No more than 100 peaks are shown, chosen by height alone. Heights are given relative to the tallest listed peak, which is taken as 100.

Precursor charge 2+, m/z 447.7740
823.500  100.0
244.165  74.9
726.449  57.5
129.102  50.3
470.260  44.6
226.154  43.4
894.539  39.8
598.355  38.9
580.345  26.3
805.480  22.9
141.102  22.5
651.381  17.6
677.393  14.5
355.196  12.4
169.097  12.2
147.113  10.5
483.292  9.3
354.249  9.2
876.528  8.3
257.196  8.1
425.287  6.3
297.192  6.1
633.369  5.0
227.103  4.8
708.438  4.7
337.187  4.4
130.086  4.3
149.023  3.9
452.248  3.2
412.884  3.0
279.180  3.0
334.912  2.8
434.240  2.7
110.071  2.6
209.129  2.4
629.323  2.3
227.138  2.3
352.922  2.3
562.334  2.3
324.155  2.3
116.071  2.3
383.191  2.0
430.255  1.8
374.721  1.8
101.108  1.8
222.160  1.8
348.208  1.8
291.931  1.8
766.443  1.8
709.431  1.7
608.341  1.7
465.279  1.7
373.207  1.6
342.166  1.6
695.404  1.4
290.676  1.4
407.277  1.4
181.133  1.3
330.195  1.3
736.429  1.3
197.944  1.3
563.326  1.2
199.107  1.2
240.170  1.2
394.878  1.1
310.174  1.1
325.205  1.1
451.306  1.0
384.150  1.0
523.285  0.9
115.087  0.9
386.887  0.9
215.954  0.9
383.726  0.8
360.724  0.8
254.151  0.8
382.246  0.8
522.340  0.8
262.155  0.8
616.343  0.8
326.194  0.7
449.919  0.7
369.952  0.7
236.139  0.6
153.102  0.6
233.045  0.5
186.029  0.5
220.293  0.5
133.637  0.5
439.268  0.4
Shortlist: {"APKKPEPK": "confident, 99%"}
Molecular formula: C41H71N11O11; Calculated mass: 893.5335 Da; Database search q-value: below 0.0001; Protein: Myosin light chain 3 (Myl3, P09542); Position in protein: 2-9; Organism: Mus musculus; Order not fixed by the main ion series: none
Labelled peaks: 823.500 -> y7+, 244.165 -> y2+, 726.449 -> y6+, 129.102 -> y1-H2O+, 470.260 -> y4+, 226.154 -> y2-H2O+, 894.539 -> p+, 598.355 -> y5+, 580.345 -> y5-H2O+, 141.102 -> a2+, 651.381 -> b6+, 677.393 -> int PKKPEP, 355.196 -> y3-H2O+, 169.097 -> b2+, 147.113 -> y1+, 483.292 -> int KKPE, 354.249 -> int PKK, 257.196 -> int KK, 425.287 -> b4+, 297.192 -> b3+, 633.369 -> b6-H2O+, 227.103 -> int PE, 708.438 -> y6-H2O+, 130.086 -> y1-NH3+, 452.248 -> y4-H2O+, 279.180 -> b3-H2O+, 227.138 -> y2-NH3+, 324.155 -> int PEP, 374.721 -> b7++, 101.108 -> imm K, 373.207 -> y3+, 290.676 -> y5-H2O++, 407.277 -> b4-H2O+, 199.107 -> int PE-CO, 522.340 -> b5+, 326.194 -> b6++

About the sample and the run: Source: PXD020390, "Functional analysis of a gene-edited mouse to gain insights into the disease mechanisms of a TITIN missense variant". The sample was obtained from Mus musculus. Heart proteins fractionated into myofilament and cytoplasmic fractions; digestion on S-Trap 96-well plates following the manufacturer's protocol; LC-MS/MS on a Q Exactive. Conditions of this sample: material: heart. Proteins were proteolysed with trypsin. The mass spectrometer was Q Exactive.